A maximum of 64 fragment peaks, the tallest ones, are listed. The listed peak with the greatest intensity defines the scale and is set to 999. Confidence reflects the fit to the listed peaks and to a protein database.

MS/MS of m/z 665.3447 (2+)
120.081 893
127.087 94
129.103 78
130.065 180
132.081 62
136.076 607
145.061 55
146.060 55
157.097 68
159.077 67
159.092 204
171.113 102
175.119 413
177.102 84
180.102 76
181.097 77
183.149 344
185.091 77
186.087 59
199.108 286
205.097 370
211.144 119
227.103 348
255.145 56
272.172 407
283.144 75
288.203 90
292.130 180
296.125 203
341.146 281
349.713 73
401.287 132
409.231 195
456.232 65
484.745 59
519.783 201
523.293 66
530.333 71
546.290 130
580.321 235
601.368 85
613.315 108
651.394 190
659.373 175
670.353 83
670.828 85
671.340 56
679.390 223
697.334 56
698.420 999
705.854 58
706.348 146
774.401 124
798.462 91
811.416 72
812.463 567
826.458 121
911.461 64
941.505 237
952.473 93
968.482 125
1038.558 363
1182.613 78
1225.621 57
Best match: FGSPENPAELIR
Confidence: 0.99
Formula: C59H92N16O19
Calculated monoisotopic mass: 1328.6725 Da
Mass error: +1.8 ppm
Species: Salpingoeca rosetta
Observed mass: 1328.675 Da
Residues whose order the peaks leave open: none
Marked peaks: {"Imm-F": 120.081, "internal-GS": 145.061, "internal-SP-CO": 157.097, "y(1)+": 175.119, "a(2)+": 177.102, "internal-SP": 185.091, "internal-PE-CO": 199.108, "b(2)+": 205.097, "internal-PE": 227.103, "y(2)+": 288.203, "b(3)+": 292.130, "internal-PEN": 341.146, "y(6)++": 349.713, "y(3)+": 401.287, "y(9)++": 519.783, "y(4)+": 530.333, "y(5)+": 601.368, "y(6)+": 698.420, "y(7)+": 812.463, "y(8)+": 941.505, "y(9)+": 1038.558, "y(11)+": 1182.613}

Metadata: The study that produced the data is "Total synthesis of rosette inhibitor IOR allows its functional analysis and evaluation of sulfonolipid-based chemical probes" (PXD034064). Cleavage enzyme: trypsin.